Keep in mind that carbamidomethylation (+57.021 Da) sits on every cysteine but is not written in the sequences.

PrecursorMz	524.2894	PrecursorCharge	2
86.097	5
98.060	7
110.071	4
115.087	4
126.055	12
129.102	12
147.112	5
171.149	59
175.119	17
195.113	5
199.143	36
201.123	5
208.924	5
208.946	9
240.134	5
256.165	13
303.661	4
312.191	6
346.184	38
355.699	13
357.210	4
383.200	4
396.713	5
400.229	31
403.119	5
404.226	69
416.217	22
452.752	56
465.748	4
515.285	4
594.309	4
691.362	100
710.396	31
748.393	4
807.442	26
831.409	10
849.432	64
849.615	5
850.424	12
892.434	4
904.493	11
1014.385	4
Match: VVGTPGHPGAR
Certainty: high
Mods: none
Chemical formula: C45H74N16O13
Monoisotopic mass: 1046.5621 Da
Mass error: +2.0 ppm
From protein: N-acetylmuramoyl-L-alanine amidase (C5615_17910, A0A2S8IQL9)
Location: 748-758
Observed mass: 1046.564 Da
Order not shown by the fragments: G6-H7, P8-A10
Matched peaks: y(7) (691.362), y(9) (849.432), a(2) (171.149), y(7)++ (346.184), b(2) (199.143), y(4) (400.229), y(9)-H2O++ (416.217), y(1) (175.119), b(3) (256.165), b(4) (357.210), y(6) (594.309), y(10)-H2O++ (465.748), parent-H2O++ (515.285), y(4)-NH3 (383.200), imm(H) (110.071)

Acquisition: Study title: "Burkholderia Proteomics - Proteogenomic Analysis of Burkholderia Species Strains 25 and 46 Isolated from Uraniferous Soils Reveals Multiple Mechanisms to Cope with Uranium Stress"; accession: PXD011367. Species sampled: Burkholderia sp. H5.7(2011). The sample: strain: SRS-46; genome: SAMN08567954; material: cells; treatment: uranyl nitrate; dose: 1000 µM uranium; time: 1 day; medium: 4 M medium with 0.04% yeast extract. Proteolysis: trypsin. Mass spectrometer used: Q Exactive.